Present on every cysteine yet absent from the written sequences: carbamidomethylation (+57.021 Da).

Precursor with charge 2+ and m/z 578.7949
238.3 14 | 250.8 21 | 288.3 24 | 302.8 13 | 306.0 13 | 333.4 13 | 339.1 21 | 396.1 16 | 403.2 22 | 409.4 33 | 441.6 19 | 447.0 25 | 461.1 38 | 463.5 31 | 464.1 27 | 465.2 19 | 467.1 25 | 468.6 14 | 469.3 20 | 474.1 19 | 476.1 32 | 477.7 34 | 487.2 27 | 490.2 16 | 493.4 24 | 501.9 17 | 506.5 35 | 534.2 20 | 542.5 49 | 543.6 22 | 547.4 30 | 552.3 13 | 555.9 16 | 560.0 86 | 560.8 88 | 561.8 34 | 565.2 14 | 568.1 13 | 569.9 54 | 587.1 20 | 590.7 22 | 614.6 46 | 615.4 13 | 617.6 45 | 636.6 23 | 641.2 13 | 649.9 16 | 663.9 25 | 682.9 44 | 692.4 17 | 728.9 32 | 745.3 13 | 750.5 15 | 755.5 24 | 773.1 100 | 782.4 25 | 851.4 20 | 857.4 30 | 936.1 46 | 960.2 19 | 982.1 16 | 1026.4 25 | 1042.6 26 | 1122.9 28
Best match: YGYGELWLR 0.99
Mass error: +3.4 ppm
Bond coverage: 5 of 8
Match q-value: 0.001
From protein: UDP-galactopyranose mutase (C8U37_10244, A0A2T5IQ39)
Location: 205-213
Taxon: Trichococcus patagoniensis
Precursor neutral mass: 1155.575 Da
Order not fixed by the main ion series: Y1-G2, G4-E5, W7-L8
Labelled peaks: 468.6 y7 2+, 474.1 y3, 587.1 y4, 682.9 b6, 773.1 y6, 936.1 y7, 982.1 b8

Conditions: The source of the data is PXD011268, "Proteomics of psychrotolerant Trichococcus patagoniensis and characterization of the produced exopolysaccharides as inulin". The sample comes from Trichococcus patagoniensis. Experimental condition: strain: DSM 18806T; material: cells; treatment: growth at 30 °C; extract: French press lysate, in-gel tryptic digest; fraction: gel slice b. Cleavage enzyme: trypsin. The instrument was LTQ Orbitrap, and the fragmentation method was CID. The fragment scans are low resolution (about ±0.5 m/z).